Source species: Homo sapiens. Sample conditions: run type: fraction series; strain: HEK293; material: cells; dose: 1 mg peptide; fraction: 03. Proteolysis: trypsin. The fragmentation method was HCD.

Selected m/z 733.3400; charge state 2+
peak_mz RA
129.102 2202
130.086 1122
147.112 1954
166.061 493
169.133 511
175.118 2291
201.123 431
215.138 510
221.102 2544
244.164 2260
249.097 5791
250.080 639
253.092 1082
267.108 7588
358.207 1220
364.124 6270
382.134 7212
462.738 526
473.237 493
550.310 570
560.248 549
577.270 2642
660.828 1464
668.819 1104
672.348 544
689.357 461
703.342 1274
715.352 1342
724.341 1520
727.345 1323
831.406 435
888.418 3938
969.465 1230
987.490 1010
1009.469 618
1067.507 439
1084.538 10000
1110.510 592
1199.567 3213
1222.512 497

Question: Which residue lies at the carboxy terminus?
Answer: Lysine, K.

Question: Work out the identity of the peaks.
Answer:
ion	m/z
y1 +K	147.112
y2 +P	244.164
y3 +N	358.207
y4 +N(deam)	473.237
y6 +MV	703.342
y7 +Q	831.406
y8 +G	888.418
y9 +V	987.490
y10 +P	1084.538
y11 +D	1199.567
y12^2+ +H	668.819
b2 +EH	267.108
b3 +D	382.134
b11	1222.512
y1-18	129.102
y1-17	130.086
y10-17	1067.507
b2-18	249.097
b3-18	364.124
b5-18	560.248
internal HD	253.092

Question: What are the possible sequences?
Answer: EHDPVGQMVN(deam)NPK
Certainty: firm, 98%
Alternative assignments: none

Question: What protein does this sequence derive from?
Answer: Exportin-2 (CSE1L, P55060), residues 913 to 925.